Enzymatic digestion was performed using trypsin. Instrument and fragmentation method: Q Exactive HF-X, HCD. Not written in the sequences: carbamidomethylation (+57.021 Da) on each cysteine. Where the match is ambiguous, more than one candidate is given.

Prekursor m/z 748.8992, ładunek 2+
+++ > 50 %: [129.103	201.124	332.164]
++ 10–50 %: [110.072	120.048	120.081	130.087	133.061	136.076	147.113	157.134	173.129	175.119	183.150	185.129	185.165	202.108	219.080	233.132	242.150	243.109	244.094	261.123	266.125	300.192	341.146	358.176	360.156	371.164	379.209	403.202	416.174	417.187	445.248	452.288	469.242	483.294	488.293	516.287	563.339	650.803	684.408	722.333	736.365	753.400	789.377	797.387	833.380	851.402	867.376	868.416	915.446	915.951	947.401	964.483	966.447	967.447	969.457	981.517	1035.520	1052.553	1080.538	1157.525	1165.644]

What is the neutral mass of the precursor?
Taking the proton mass 1.00728 off the m/z and then multiplying by 2 gives 1495.784 Da.

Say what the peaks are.
133.061 -> y1 | 261.123 -> y2 | 797.387 -> y7 | 868.416 -> y8 | 981.517 -> y9 | 1052.553 -> y10 | 1165.644 -> y11 | 185.129 -> b2 | 332.164 -> b3 | 445.248 -> b4 | 516.287 -> b5 | 243.109 -> y2-H2O | 244.094 -> y2-NH3 | 851.402 -> y8-NH3 | 964.483 -> y9-NH3 | 1035.520 -> y10-NH3 | 452.288 -> b5-CH4SO | 157.134 -> a2 | 488.293 -> a5 | 242.150 -> int. IAG | 266.125 -> int. AGH | 379.209 -> int. IAGH | 403.202 -> int. AM(+15.99)LA | 110.072 -> immonium H

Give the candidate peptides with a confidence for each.
* IAM(+15.99)LAIAGHLTQQN, 0.99

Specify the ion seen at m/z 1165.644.
It is y11 at m/z 1165.644: the last 11 residues (LAIAGHLTQQN), charge 1+.

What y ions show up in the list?
y1, y2, y7, y8, y9, y10 and y11.

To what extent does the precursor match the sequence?
The calculated m/z equals 748.8981; accordingly, the error equals +1.4 ppm.